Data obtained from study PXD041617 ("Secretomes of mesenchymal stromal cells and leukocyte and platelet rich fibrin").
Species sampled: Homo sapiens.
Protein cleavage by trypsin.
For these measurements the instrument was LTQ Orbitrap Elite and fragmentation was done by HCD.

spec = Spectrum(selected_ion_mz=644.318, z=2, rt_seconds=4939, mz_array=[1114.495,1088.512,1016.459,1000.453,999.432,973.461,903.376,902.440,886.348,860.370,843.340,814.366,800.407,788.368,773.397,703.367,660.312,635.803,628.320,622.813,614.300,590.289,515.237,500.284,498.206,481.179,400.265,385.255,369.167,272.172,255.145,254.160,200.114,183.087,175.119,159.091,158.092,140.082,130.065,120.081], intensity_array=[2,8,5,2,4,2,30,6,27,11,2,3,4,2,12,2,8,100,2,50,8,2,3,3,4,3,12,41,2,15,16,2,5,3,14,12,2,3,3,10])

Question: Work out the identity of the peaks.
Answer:
- y1, 175.119
- y2, 272.172
- y3, 385.255
- y4, 500.284
- y5, 660.312
- y6, 773.397
- y7, 902.440
- y8, 1088.512
- b1, 200.114
- b3, 515.237
- b4, 628.320
- b6, 903.376
- b7, 1016.459
- y1-NH3, 158.092
- y2-H2O, 254.160
- y2-NH3, 255.145
- b2-NH3, 369.167
- b3-NH3, 498.206
- b6-NH3, 886.348
- b7-NH3, 999.432
- prec-NH3 2+, 635.803
- Imm-W, 159.091

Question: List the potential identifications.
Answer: [Carbamyl]-RWELC[Carbamidomethyl]DIPR
Probability: 0.90

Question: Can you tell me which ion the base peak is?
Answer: Ion: prec-NH3 2+. m/z: 635.803. Corresponds to the whole peptide after loss of ammonia.

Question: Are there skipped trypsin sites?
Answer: 1, on the C-terminal side of R1.